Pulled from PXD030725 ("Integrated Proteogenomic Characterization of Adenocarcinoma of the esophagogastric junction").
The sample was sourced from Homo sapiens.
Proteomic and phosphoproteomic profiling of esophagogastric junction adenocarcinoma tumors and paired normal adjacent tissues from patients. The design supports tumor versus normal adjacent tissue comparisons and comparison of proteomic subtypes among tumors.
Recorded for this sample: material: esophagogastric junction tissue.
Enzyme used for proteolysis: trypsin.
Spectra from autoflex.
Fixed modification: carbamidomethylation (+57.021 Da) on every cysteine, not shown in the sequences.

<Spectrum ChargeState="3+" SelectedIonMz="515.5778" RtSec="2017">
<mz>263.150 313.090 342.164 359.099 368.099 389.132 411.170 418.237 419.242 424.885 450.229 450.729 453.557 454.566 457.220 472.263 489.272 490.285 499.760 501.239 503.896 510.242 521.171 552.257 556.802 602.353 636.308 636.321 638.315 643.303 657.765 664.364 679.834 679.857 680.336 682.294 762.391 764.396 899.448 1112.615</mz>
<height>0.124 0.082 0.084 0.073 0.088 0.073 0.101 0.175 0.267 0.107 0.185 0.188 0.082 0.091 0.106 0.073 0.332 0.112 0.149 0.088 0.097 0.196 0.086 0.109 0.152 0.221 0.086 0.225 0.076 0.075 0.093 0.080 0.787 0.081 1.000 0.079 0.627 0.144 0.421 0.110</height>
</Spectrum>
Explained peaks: 418.237 = y4, 489.272 = y5, 602.353 = y6, 762.391 = y7, 899.448 = y8, 450.229 = y8^2, 499.760 = y9^2, 636.321 = y11^2, 679.834 = y12^2, 453.557 = y12^3, 450.729 = y8^2 isotope, 680.336 = y12^2 isotope
Interpretation: GESCLVHCLAGVSR
How sure: 99%
Chemical formula: C62H105N21O21S2
Monoisotopic mass: 1543.7235 Da
Precursor mass error: -7.7 ppm
Cleavages seen: 8 of 13
Taxon: Homo sapiens
Precursor neutral mass: 1543.712 Da
Order taken from the database: G1-E2, C4-L5, G11-R14